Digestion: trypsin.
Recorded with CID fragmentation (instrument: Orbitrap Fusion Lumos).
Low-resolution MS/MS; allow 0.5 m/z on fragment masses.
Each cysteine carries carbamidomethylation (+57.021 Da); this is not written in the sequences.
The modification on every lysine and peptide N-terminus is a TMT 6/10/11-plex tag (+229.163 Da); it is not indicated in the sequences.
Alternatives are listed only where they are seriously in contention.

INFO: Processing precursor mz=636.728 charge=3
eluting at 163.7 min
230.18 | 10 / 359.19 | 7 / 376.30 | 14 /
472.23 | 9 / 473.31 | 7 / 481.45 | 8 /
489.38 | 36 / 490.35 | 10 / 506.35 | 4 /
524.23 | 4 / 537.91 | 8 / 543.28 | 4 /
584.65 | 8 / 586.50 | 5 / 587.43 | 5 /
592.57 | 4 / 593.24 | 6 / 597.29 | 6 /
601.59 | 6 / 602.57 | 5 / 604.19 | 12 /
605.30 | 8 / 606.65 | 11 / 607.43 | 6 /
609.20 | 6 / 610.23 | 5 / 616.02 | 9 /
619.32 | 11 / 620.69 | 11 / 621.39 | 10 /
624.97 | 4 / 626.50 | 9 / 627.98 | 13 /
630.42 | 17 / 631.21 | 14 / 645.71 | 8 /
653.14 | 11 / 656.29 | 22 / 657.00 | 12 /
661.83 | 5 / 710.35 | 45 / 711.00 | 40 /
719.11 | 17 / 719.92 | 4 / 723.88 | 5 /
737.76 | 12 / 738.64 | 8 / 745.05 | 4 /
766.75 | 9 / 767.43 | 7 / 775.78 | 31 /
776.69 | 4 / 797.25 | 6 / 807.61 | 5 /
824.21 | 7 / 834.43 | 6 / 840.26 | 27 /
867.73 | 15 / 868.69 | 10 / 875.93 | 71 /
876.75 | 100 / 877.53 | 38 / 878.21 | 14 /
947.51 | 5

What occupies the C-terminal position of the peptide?
K, lysine.

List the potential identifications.
1. ELFSQIKDLK | secure

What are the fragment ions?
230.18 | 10 ? / 359.19 | 7 ? / 376.30 | 14 y1 /
472.23 | 9 b2 / 473.31 | 7 ? / 481.45 | 8 ? /
489.38 | 36 y2 / 490.35 | 10 y2 isotope / 506.35 | 4 ? /
524.23 | 4 ? / 537.91 | 8 y5(2+) / 543.28 | 4 ? /
584.65 | 8 ? / 586.50 | 5 ? / 587.43 | 5 y3-NH3 /
592.57 | 4 ? / 593.24 | 6 ? / 597.29 | 6 ? /
601.59 | 6 ? / 602.57 | 5 ? / 604.19 | 12 y3 /
605.30 | 8 ? / 606.65 | 11 ? / 607.43 | 6 ? /
609.20 | 6 ? / 610.23 | 5 ? / 616.02 | 9 ? /
619.32 | 11 b3 / 620.69 | 11 ? / 621.39 | 10 ? /
624.97 | 4 ? / 626.50 | 9 ? / 627.98 | 13 ? /
630.42 | 17 ? / 631.21 | 14 ? / 645.71 | 8 ? /
653.14 | 11 b7(2+) / 656.29 | 22 ? / 657.00 | 12 ? /
661.83 | 5 ? / 710.35 | 45 b8(2+) / 711.00 | 40 ? /
719.11 | 17 y8(2+) / 719.92 | 4 ? / 723.88 | 5 ? /
737.76 | 12 ? / 738.64 | 8 ? / 745.05 | 4 ? /
766.75 | 9 b9(2+) or y9-H2O(2+) / 767.43 | 7 ? / 775.78 | 31 y9(2+) /
776.69 | 4 ? / 797.25 | 6 ? / 807.61 | 5 ? /
824.21 | 7 ? / 834.43 | 6 b5 / 840.26 | 27 ? /
867.73 | 15 ? / 868.69 | 10 ? / 875.93 | 71 ? /
876.75 | 100 ? / 877.53 | 38 ? / 878.21 | 14 ? /
947.51 | 5 b6

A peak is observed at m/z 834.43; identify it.
m/z 834.43 is b5: the first 5 residues (ELFSQ), charge 1+.

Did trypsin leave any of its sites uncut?
No cut occurred after K7, so the count is 1.

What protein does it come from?
Thiol S-methyltransferase TMT1B (Tmt1b, Q562C4), residues 57 to 66.

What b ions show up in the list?
b2, b3, b5, b6, b7 and b8.